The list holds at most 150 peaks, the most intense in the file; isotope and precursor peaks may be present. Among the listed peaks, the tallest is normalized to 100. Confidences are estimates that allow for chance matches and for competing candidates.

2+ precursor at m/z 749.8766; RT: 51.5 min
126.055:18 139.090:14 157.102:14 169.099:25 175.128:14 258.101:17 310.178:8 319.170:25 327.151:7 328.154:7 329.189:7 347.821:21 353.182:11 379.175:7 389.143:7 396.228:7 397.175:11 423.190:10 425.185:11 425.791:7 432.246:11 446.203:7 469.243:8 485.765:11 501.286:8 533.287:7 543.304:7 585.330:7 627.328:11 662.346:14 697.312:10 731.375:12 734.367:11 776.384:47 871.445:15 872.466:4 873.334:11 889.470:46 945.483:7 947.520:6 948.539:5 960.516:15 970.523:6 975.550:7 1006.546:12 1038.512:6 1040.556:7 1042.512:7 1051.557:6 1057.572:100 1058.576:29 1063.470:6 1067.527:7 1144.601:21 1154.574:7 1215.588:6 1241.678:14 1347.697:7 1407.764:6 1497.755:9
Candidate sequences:
1) (ac)-TNPSPALNETLSGR: 99%
Mods: acetylation on the N-terminus
Elemental formula: C62H103N19O24
Precursor error: -2.5 ppm
Explained intensity: 40%
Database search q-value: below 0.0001
Protein match: Two-component system, response regulators consisting of a CheY-like receiver domain and a HTH DNA-binding domain (Cgl2662, Q8NMB6)
Protein positions: 2-15
Taxon: Corynebacterium glutamicum
Observed mass: 1497.739 Da
Stretches of unproven order: T1-P3, E9-L11, S12-R14
Identified fragments: 319.170 is y_3, 353.182 is internal-PSPA, 662.346 is y_6, 776.384 is y_7, 889.470 is y_8, 960.516 is y_9, 1040.556 is y_10-NH3, 1057.572 is y_10, 1058.576 is y_10 M+1, 1144.601 is y_11

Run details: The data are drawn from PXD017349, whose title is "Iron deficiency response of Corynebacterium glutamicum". The sample was obtained from Corynebacterium glutamicum ATCC 13032. Experimental condition: strain: ATCC 13032; genotype: wild type; material: cells; medium: glucose minimal medium; time: late exponential phase; treatment: regular iron; dose: 36 µM iron. Digested with trypsin. The mass spectrometer used for acquisition was TripleTOF 6600.